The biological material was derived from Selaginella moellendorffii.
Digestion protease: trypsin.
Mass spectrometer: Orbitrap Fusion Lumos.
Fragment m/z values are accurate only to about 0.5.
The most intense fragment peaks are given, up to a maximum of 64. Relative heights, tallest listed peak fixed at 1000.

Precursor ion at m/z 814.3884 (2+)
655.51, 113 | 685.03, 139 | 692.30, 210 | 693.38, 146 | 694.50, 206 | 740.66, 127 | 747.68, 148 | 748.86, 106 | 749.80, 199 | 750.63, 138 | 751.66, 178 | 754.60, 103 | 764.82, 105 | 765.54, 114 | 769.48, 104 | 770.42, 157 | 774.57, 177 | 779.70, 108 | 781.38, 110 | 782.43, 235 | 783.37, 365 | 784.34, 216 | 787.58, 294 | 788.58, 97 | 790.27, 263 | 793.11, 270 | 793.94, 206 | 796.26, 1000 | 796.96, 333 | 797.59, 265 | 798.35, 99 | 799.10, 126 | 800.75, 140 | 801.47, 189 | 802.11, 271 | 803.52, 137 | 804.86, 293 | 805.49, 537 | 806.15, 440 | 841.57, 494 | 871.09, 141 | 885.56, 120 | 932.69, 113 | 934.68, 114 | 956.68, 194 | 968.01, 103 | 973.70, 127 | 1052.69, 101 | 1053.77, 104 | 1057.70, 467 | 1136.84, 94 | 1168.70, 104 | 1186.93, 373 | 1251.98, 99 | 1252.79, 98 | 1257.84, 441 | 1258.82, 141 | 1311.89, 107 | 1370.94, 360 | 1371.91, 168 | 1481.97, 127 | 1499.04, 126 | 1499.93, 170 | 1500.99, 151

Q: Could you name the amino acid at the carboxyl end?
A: K, that is, lysine.

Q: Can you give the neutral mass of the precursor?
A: 1626.762 Da, obtained as 2 × (m/z − 1.00728).

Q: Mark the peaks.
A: y6 (754.60) | y7 (841.57) | y8 (956.68) | y9 (1057.70) | y10 (1186.93) | y11 (1257.84) | y12 (1370.94) | y13 (1499.93) | b7 (787.58) | b9 (973.70) | b10 (1136.84) | b11 (1251.98) | b13 (1481.97) | y10-H2O (1168.70) | y5 or b6-NH3 (655.51) | p-H2O²⁺ (805.49) | b7 isotope (788.58) | b11 isotope (1252.79) | y11 isotope (1258.82) | y12 isotope (1371.91) | y13 isotope (1500.99)

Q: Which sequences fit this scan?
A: KELAETDSVYDTEK
Probability: 0.99

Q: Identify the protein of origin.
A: RuBisCO large subunit-binding protein subunit alpha, chloroplastic (SELMODRAFT_104038, D8RRA0), residues 355 to 368.

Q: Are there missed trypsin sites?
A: Count: 1. Location: after K1.

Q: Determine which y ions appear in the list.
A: y6, y7, y8, y9, y10, y11, y12 and y13.

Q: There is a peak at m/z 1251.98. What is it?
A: The identity of the m/z 1251.98 peak is b11: the first 11 residues (KELAETDSVYD), charge 1+.